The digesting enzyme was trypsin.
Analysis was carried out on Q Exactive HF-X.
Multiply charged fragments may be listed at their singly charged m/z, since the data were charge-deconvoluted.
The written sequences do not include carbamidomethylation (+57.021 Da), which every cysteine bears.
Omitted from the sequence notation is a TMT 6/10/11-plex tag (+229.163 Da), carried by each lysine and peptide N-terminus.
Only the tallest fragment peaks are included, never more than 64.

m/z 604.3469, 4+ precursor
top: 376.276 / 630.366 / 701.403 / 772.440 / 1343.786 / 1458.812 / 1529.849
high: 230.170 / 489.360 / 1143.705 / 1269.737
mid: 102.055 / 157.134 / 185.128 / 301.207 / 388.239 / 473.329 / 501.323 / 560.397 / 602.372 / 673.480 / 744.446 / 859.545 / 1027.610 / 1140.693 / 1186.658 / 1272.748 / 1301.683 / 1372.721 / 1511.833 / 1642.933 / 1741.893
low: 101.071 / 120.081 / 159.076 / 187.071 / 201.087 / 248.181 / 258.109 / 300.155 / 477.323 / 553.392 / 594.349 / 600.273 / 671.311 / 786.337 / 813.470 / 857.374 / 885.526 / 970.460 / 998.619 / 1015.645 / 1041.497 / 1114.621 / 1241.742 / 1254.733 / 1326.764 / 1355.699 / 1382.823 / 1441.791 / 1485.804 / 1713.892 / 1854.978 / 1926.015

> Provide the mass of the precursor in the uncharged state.
Taking the proton mass 1.00728 off the m/z and then multiplying by 4 gives 2413.358 Da.

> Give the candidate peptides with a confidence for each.
ASLEAAIADAEQRGELAIK
How sure: very high
Next best: none

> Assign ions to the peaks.
376.276 [y1 +K] | 489.360 [y2 +I] | 560.397 [y3 +A] | 673.480 [y4 +L] | 859.545 [y6 +GE] | 1015.645 [y7 +R] | 1143.705 [y8 +Q] | 1272.748 [y9 +E] | 1343.786 [y10 +A] | 1458.812 [y11 +D] | 1529.849 [y12 +A] | 1642.933 [y13 +I] | 301.207 [b1 +A] | 388.239 [b2 +S] | 501.323 [b3 +L] | 630.366 [b4 +E] | 701.403 [b5 +A] | 772.440 [b6 +A] | 885.526 [b7 +I] | 1741.893 [b15] | 1854.978 [b16 +L] | 1926.015 [b17 +A] | 998.619 [y7-NH3] | 1254.733 [y9-H2O] | 1326.764 [y10-NH3] | 1441.791 [y11-NH3] | 1511.833 [y12-H2O] | 473.329 [a3] | 602.372 [a4] | 744.446 [a6] | 1713.892 [a15] | 157.134 [int(AI-CO)] | 159.076 [int(AD-CO)] | 185.128 [int(AI)] | 187.071 [int(AD)] | 201.087 [int(EA)] | 258.109 [int(EQ)] | 300.155 [int(IAD)] | 101.071 [imm Q] | 102.055 [imm E] | 230.170 [cleaved tag]